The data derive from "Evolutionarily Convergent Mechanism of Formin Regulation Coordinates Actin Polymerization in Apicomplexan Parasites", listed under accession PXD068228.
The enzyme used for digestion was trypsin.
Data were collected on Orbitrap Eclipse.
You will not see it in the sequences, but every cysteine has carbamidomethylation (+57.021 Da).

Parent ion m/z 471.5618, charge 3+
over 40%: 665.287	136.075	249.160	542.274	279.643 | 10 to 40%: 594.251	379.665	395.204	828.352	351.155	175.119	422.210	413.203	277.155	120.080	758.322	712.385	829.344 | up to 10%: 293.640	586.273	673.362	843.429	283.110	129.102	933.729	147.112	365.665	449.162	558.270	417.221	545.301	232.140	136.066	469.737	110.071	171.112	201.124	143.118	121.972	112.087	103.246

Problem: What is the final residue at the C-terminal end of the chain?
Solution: It is arginine (R).

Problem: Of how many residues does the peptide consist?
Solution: Residue count: 11.

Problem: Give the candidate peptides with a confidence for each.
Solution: YREHDGIFYGR, probability 99%

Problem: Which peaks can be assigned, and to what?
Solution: {"Imm-H": 110.071, "Imm-R-NH3": 112.087, "Imm-F": 120.080, "Imm-Y": 136.075, "y1": 175.119, "y2": 232.140, "b4^2": 293.640, "b5^2": 351.155, "b6^2": 379.665, "y3": 395.204, "y4": 542.274, "b4": 586.273, "y6": 712.385, "b6": 758.322}